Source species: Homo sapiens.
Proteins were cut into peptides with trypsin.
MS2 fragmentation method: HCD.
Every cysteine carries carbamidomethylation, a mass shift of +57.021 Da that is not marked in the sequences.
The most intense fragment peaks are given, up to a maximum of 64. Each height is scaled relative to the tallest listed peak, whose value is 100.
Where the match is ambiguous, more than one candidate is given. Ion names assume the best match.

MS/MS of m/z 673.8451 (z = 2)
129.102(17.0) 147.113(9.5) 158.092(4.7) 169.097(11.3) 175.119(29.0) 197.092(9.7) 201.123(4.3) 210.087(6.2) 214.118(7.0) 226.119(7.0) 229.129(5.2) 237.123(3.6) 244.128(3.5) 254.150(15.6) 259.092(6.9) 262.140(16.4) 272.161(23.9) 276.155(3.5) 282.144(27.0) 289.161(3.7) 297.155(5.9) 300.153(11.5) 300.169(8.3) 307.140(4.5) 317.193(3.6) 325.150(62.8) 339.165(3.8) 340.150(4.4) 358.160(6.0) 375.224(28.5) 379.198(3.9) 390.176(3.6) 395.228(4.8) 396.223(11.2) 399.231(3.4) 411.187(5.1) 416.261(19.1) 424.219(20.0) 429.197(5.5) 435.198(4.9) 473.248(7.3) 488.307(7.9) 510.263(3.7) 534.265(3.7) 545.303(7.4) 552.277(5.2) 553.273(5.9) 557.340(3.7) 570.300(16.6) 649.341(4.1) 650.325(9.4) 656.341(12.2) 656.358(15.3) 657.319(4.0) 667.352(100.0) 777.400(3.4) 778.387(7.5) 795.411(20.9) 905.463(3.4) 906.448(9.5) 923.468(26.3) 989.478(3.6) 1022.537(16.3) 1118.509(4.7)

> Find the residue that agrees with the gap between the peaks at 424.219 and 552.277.
Measured gap 128.058 versus residue mass 128.059: a match to glutamine (Q).

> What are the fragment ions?
175.119: y1, 289.161: y2, 473.248: y4, 570.300: y5, 667.352: y6, 795.411: y7, 923.468: y8, 1022.537: y9, 197.092: b2, 325.150: b3, 424.219: b4, 552.277: b5, 158.092: y1-NH3, 553.273: y5-NH3, 649.341: y6-H2O, 650.325: y6-NH3, 778.387: y7-NH3, 905.463: y8-H2O, 906.448: y8-NH3, 307.140: b3-H2O, 534.265: b5-H2O, 169.097: a2, 297.155: a3, 396.223: a4, 226.119: internal-PQ, 282.144: internal-PPS, 379.198: internal-PPPS

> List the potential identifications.
[Acetyl]-GPQVQQPPPSNR
Certainty: very high, 99%

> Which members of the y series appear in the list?
y1, y2, y4, y5, y6, y7, y8 and y9.

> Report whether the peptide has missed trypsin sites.
No, none.